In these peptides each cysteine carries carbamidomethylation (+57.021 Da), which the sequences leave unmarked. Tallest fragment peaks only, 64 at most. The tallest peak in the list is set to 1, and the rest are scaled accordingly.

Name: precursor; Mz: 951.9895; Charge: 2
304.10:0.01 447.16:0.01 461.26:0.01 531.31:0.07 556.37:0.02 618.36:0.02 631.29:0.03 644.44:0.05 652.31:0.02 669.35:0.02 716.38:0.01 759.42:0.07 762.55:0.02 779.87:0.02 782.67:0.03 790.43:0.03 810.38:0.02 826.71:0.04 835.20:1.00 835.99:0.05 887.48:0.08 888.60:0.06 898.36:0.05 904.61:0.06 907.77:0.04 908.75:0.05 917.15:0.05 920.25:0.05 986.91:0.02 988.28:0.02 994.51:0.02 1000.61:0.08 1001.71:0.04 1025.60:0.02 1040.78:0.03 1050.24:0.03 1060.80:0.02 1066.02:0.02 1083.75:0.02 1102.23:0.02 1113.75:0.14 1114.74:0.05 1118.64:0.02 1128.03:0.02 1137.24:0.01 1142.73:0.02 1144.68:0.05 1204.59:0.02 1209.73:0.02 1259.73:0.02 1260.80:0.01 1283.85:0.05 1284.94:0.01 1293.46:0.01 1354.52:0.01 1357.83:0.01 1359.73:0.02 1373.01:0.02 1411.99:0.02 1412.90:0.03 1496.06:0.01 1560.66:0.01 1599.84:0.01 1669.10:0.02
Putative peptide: AYPCQGILLQDINLER
Probability: 0.99
Mods: only the fixed ones
Theoretical neutral mass: 1901.9669 Da
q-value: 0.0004
Fragment annotation:
y_14++ 835.20
y_9 1113.75
y_7 887.48
y_8 1000.61
y_6 759.42
y_4 531.31
y_7 M+1 888.60
y_9 M+1 1114.74
b_10 1144.68
y_5 644.44
y_11 1283.85
y_8 M+1 1001.71
b_7 790.43
b_11 1259.73
y_11 M+1 1284.94
b_14 1599.84
b_11 M+1 1260.80

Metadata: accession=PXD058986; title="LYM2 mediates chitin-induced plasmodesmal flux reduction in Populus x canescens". The biological source of the sample is Populus tremula x Populus alba. Conditions of this sample: strain: INRA 717-1B4; material: leaf; extract: chitin bead affinity pull-down, SDS-PAGE gel slice in-gel tryptic digest. Enzymatic digestion was performed using trypsin. MS instrument: LTQ Orbitrap Velos. Fragments were measured at unit resolution, so match them within 0.5 m/z.